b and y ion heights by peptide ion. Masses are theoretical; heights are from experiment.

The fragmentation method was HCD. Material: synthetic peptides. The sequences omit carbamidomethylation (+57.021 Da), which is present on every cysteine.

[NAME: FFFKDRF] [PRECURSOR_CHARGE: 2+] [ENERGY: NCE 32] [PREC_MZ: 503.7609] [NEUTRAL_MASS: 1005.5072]
(166.086 7) (y1+)
(283.158 2) (y4++)
(295.144 17) (b2+)
(322.187 11) (y2+)
(356.692 22) (y5++)
(421.221 1) (b6++)
(430.227 36) (y6++)
(437.214 12) (y3+)
(565.309 46) (y4+)
(712.378 100) (y5+)
(859.446 19) (y6+)
END

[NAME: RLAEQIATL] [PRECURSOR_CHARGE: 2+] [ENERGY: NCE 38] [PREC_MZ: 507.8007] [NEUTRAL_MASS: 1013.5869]
(132.102 18) (y1+)
(233.150 35) (y2+)
(235.640 2) (b4++)
(270.192 2) (b2+)
(299.669 6) (b5++)
(341.230 10) (b3+)
(470.272 38) (b4+)
(598.331 100) (b5+)
(711.415 30) (b6+)
(782.452 21) (b7+)
(883.500 3) (b8+)
END

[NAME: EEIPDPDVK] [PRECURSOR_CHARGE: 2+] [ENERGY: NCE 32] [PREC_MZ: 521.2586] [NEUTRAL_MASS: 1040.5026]
(147.113 6) (y1+)
(246.181 35) (y2+)
(259.092 66) (b2+)
(335.674 34) (y6++)
(361.208 2) (y3+)
(372.177 3) (b3+)
(392.216 2) (y7++)
(458.261 89) (y4+)
(573.288 8) (y5+)
(670.341 100) (y6+)
(783.425 12) (y7+)
END

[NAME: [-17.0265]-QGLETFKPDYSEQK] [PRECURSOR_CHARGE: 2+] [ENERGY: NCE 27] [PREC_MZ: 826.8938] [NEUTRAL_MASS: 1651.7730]
(147.113 16) (y1+)
(275.171 21) (y2+)
(282.145 9) (b3+)
(404.214 4) (y3+)
(411.187 11) (b4+)
(491.246 10) (y4+)
(497.746 4) (y8++)
(512.235 28) (b5+)
(621.804 17) (y10++)
(654.309 25) (y5+)
(659.304 5) (b6+)
(686.325 5) (y11++)
(742.867 3) (y12++)
(866.389 100) (y7+)
(994.484 22) (y8+)
(999.478 19) (b9+)
(1141.552 15) (y9+)
(1162.542 4) (b10+)
(1242.600 10) (y10+)
(1378.616 17) (b12+)
(1506.675 7) (b13+)
END

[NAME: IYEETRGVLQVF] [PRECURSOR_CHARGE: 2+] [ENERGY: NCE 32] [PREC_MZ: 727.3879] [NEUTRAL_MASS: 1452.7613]
(166.086 73) (y1+)
(265.155 61) (y2+)
(277.155 64) (b2+)
(393.213 6) (y3+)
(406.197 12) (b3+)
(425.209 4) (b7++)
(474.743 17) (b8++)
(506.297 2) (y4+)
(531.285 10) (b9++)
(535.240 3) (b4+)
(595.314 8) (b10++)
(644.848 4) (b11++)
(792.389 11) (b6+)
(818.488 6) (y7+)
(849.410 12) (b7+)
(919.536 16) (y8+)
(948.479 69) (b8+)
(1048.579 21) (y9+)
(1061.563 80) (b9+)
(1177.621 53) (y10+)
(1189.621 100) (b10+)
(1288.690 8) (b11+)
(1340.684 16) (y11+)
END